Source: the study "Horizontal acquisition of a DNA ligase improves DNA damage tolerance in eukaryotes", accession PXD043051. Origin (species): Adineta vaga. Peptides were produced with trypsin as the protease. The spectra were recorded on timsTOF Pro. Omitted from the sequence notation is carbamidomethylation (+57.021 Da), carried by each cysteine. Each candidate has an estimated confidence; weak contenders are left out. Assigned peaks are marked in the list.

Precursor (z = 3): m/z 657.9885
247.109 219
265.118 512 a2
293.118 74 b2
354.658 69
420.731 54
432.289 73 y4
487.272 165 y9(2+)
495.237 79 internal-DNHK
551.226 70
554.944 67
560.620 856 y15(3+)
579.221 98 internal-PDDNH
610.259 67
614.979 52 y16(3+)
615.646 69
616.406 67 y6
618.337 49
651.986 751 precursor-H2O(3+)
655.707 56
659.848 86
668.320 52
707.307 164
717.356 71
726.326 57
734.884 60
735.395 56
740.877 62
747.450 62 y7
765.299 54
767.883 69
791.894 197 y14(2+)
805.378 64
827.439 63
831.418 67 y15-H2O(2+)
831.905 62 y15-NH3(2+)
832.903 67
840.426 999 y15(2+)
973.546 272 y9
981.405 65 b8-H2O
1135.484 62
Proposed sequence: EYPDDNHKPEMAIALTK
Confidence: probable, 90%
PTMs: none
Formula: C86H134N22O29S
Error: +1.5 ppm
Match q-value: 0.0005
Observed mass: 1970.944 Da